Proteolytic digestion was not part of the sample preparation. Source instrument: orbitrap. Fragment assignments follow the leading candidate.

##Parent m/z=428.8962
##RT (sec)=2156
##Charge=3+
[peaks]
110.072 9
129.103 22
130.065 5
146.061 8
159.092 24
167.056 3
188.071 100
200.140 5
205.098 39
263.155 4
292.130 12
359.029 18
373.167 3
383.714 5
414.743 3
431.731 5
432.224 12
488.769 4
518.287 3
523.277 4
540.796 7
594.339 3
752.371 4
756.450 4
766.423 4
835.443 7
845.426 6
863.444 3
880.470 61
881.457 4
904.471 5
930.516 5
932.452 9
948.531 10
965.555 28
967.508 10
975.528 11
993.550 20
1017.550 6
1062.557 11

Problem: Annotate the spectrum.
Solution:
| m/z | ion |
|---|---|
| 110.072 | Imm-H |
| 159.092 | Imm-W |
| 200.140 | b(2) |
| 205.098 | y(1) |
| 292.130 | y(2) |
| 383.714 | b(7)^2 |
| 431.731 | b(8)-18^2 |
| 432.224 | b(8)-17^2 |
| 488.769 | b(9)-17^2 |
| 540.796 | b(10)^2 |
| 594.339 | b(5) |
| 766.423 | b(7) |
| 863.444 | b(8)-17 |
| 880.470 | b(8) |
| 965.555 | a(9) |
| 993.550 | b(9) |

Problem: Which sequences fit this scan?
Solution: {"KAKEHTANISW": "secure"}

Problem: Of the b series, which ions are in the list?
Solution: b2, b5, b7, b8, b9 and b10.

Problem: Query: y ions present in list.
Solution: y1 and y2.

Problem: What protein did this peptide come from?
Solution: ALX homeobox protein 1 (ALX1, Q15699), residues 314 to 324.

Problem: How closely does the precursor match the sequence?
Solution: +3.5 ppm, based on a calculated m/z of 428.8947.